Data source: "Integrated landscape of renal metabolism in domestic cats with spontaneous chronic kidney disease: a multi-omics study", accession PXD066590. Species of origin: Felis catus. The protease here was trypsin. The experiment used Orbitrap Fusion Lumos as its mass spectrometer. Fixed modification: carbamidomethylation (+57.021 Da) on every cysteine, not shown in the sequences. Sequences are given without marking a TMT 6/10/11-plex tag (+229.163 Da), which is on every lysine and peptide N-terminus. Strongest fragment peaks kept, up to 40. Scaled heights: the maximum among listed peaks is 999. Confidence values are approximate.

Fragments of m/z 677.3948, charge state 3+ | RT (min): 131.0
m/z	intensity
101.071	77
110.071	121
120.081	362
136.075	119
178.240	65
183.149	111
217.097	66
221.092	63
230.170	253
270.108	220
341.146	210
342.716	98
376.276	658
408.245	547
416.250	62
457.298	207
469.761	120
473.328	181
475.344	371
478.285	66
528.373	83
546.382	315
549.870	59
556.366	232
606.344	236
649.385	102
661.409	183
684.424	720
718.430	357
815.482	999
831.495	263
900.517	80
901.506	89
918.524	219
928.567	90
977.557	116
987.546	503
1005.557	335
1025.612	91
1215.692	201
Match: LNVQFSSPLPGDAVK 99%
PTMs: only the fixed ones | Elemental formula: C87[13C]8H154N20[15N]2O26 | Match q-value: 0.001 | Protein: Calponin-homology (CH) domain-containing protein (FLNB, A0ABI7YC43) | Position in protein: 880-894 | Residues whose order the peaks leave open: L1-N2
Peaks accounted for:
- immonium Q, 101.071
- immonium F, 120.081
- cleaved tag, 230.170
- int PGD, 270.108
- int PGDA, 341.146
- y1, 376.276
- y6++, 408.245
- b2, 457.298
- y2, 475.344
- a3, 528.373
- y3, 546.382
- b3, 556.366
- y4, 661.409
- b4, 684.424
- y5, 718.430
- y6, 815.482
- b5, 831.495
- b6-H2O, 900.517
- b6-NH3, 901.506
- b6, 918.524
- y7, 928.567
- a7, 977.557
- b7-H2O, 987.546
- b7, 1005.557
- y8, 1025.612
- b9, 1215.692